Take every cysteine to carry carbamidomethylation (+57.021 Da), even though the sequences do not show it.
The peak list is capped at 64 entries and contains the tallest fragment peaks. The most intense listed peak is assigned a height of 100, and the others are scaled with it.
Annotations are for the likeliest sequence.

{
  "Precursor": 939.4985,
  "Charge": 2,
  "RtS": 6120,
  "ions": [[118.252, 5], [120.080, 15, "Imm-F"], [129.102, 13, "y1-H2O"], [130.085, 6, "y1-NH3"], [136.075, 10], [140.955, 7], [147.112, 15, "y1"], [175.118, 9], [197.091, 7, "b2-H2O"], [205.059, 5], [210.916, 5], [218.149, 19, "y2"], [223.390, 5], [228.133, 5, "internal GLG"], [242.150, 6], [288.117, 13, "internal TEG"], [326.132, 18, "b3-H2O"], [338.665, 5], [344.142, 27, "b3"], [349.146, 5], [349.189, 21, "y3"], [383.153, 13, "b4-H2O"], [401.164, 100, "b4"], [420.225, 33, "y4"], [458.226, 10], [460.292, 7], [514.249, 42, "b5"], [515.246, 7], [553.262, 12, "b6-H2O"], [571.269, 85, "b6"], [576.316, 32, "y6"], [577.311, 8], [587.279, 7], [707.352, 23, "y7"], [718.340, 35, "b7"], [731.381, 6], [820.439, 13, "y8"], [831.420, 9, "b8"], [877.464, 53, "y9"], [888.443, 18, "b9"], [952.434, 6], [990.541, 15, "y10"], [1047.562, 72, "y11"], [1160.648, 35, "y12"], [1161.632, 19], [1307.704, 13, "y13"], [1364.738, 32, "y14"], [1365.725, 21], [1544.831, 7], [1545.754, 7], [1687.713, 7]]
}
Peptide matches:
#1 (+42.01)-ATEGLGFLGLGIMGVAMAK, probability 0.99
Formula: C84H140N20O24S2 | Calculated monoisotopic mass: 1876.9791 Da | Intensity explained: 82% | Precursor neutral mass: 1876.982 Da

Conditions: The biological source of the sample is Marchantia polymorpha. Conditions of this sample: run type: fraction series; material: thallus with rhizoids; pooled conditions: Tak-1, Tak-2, Mpfer-1, Mpmri-1; extract: strong cation exchange fractionation; fraction: SCX fraction 8. The digest was prepared with trypsin. The fragmentation method was HCD, and the measurements were made on Q Exactive Plus.